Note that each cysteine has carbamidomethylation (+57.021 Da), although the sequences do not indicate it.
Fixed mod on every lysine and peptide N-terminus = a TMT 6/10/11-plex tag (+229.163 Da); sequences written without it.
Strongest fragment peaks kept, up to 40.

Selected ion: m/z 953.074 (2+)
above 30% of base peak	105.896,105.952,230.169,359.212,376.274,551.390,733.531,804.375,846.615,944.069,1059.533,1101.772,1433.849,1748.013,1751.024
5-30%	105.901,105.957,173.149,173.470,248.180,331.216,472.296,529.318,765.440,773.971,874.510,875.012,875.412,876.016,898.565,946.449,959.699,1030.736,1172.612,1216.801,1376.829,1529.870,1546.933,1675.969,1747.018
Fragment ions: 376.274 [y1] | 733.531 [y2] | 846.615 [y3] | 959.699 [y4] | 1030.736 [y5] | 1101.772 [y6] | 551.390 [y6²⁺] | 1216.801 [y7] | 1376.829 [y8] | 1433.849 [y9] | 1546.933 [y10] | 773.971 [y10²⁺] | 359.212 [b1] | 472.296 [b2] | 529.318 [b3] | 804.375 [b5] | 875.412 [b6] | 946.449 [b7] | 1059.533 [b8] | 1172.612 [b9] | 1529.870 [b10] | 765.440 [b10²⁺] | 331.216 [a1] | 944.069 [p-H2O²⁺] | 230.169 [cleaved tag]
Best candidate: ELGCDAALLKK - very high, 99%
PTMs: only the fixed ones | Theoretical neutral mass: 1904.1374 Da | Matched intensity: 69% | Backbone bonds with an ion: 10 of 10 | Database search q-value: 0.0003 | Protein match: pyridoxal 5'-phosphate synthase (glutamine hydrolyzing) (CTHT_0037170, G0S7V9) | Measured neutral mass: 1904.133 Da | Order not fixed by the main ion series: none

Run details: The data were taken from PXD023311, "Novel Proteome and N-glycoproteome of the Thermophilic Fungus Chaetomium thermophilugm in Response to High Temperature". The biological source of the sample is Thermochaetoides thermophila. enzyme=trypsin. Note that the data were acquired on Q Exactive Plus with HCD fragmentation.